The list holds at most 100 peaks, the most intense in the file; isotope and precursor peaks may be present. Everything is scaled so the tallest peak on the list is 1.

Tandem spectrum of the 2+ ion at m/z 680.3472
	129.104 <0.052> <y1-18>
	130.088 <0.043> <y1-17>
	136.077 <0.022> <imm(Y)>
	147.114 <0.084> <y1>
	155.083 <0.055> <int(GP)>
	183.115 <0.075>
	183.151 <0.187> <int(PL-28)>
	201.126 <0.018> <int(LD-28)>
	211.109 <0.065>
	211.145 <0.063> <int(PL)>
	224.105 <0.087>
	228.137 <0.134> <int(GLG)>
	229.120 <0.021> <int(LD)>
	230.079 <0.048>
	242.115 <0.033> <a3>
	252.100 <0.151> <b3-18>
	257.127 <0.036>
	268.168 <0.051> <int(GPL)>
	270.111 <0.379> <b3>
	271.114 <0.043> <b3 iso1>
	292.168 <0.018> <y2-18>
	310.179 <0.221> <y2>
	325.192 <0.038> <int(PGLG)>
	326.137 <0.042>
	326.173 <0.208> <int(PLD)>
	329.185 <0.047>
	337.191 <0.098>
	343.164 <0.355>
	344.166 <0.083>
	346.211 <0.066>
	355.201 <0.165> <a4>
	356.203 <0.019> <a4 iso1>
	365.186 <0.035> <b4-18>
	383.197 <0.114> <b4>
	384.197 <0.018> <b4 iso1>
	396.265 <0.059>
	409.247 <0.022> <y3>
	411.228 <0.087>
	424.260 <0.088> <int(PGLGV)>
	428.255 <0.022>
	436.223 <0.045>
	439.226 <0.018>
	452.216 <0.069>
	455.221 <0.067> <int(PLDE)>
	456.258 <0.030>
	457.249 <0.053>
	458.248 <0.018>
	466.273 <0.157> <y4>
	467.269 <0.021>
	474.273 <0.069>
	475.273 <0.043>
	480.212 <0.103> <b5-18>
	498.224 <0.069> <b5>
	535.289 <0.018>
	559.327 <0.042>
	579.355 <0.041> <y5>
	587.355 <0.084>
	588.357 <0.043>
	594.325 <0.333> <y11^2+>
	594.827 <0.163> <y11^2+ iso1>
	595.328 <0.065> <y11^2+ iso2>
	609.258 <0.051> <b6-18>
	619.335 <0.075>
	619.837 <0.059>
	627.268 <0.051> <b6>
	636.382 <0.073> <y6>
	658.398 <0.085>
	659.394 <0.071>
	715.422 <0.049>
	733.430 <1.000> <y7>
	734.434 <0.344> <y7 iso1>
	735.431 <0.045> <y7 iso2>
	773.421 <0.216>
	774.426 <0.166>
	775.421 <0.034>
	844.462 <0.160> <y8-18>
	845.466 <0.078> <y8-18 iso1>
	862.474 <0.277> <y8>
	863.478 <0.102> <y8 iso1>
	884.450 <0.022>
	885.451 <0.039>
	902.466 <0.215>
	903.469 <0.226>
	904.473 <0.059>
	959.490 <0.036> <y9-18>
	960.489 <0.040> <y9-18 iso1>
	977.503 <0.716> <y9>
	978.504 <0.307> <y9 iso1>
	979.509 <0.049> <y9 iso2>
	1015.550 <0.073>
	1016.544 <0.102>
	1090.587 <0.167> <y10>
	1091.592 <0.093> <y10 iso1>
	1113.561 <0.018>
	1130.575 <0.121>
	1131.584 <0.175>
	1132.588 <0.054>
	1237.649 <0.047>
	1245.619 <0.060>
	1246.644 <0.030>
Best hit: DGPLDEPGLGVYK, 0.99
Calculated monoisotopic mass: 1358.6718 Da; Mass error: +5.9 ppm; Share of listed intensity explained: 65%; Backbone bonds with an ion: 11 of 12; Source protein: Rhomboid-related protein 1 (RHBDL1, O75783); Organism: Homo sapiens

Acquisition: The sample analysed here came from Homo sapiens. Proteins were digested with trypsin. The data were collected using HCD fragmentation.